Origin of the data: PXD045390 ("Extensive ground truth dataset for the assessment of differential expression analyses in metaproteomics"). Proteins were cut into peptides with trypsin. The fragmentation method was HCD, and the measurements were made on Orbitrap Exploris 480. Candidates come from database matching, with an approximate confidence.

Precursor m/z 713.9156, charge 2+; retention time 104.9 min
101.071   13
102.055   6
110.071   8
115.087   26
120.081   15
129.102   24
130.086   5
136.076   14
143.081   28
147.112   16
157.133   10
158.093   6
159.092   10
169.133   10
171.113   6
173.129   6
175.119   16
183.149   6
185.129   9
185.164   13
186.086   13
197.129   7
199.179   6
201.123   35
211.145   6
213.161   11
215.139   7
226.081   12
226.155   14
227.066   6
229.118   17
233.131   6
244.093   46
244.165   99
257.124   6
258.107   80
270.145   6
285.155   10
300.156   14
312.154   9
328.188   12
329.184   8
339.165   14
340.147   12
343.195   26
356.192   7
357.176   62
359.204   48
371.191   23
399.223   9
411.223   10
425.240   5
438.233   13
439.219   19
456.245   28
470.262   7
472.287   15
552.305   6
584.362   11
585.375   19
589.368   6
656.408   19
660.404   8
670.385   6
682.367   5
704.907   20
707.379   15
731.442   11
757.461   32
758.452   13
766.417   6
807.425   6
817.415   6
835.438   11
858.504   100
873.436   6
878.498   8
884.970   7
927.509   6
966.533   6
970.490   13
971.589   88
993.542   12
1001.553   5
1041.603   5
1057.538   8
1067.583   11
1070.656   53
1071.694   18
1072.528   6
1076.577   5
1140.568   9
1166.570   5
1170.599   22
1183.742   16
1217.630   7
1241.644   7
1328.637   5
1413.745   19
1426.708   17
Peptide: QDIVITTALIPSR
Posterior probability: 0.99
Other contenders: n/a
PTMs: none
Formula: C63H111N17O20
Calculated monoisotopic mass: 1425.8191 Da
Bond coverage: 10 of 12
From protein: proton-translocating NAD(P)(+) transhydrogenase (pntAA, Q1MBQ8)
Organism: Rhizobium johnstonii
Measured neutral mass: 1425.817 Da
Order taken from the database: Q1-D2, P11-S12
Assignments: y8 = 858.504; y9 = 971.589; b3 = 357.176; y10 = 1070.656; y3 = 359.204; b2 = 244.093; DI-28 internal = 201.123; y7 = 757.461; b4 = 456.245; p-18^2 = 704.907; b4-17 = 439.219; y6 = 656.408; y5 = 585.375; DI internal = 229.118; y11 = 1183.742; y1 = 175.119; y4 = 472.287; b3-18 = 339.165; IV-28 internal = 185.164; b4-18 = 438.233; a1 = 101.071; DIV internal = 328.188; b2-18 = 226.081; b3-17 = 340.147; IV internal = 213.161; AL-28 internal = 157.133; AL internal = 185.129; a3 = 329.184; IT internal = 215.139; IT-18 internal = 197.129; IP internal = 211.145; IP-28 internal = 183.149; y1-17 = 158.093; b5-17 = 552.305; b2-17 = 227.066
Probably mixed in: AADIVANAPVTDHNFFLVPK/3 at m/z 713.71, with b2 = 143.081; y1 = 147.112; y2 = 244.165; b3 = 258.107; b4 = 371.191; b5 = 470.262; y8 = 1001.553; y10 = 1217.630; y12 = 1413.745